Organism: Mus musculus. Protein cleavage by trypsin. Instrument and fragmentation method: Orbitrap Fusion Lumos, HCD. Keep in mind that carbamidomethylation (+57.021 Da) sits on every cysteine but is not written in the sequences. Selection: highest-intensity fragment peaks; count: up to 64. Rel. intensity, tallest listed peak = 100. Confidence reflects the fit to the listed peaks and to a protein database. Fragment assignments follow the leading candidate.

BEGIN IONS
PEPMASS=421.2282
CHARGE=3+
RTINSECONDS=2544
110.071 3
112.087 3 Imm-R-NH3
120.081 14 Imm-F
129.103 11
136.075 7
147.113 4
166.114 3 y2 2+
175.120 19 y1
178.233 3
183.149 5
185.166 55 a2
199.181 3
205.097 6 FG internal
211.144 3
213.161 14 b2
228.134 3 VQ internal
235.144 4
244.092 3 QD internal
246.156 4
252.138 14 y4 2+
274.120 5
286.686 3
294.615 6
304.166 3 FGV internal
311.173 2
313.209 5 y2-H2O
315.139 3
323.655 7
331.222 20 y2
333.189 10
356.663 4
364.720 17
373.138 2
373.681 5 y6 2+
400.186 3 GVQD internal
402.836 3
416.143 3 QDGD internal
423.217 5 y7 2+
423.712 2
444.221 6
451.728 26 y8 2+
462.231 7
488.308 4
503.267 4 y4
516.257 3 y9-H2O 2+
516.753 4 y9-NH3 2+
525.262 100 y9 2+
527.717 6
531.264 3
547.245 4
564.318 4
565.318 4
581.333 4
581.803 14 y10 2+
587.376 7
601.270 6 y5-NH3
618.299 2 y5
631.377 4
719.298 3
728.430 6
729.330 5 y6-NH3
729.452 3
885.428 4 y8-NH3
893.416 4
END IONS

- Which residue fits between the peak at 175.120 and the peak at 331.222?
  For a gap of 156.102, the match is arginine (R), with residue mass 156.101.

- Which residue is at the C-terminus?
  R, that is, arginine.

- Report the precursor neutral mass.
  From (m/z − 1.00728) × 3 we get 1260.663 Da.

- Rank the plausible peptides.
  VIFGVQDGDRR, 99%

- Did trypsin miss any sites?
  1 found, after R10.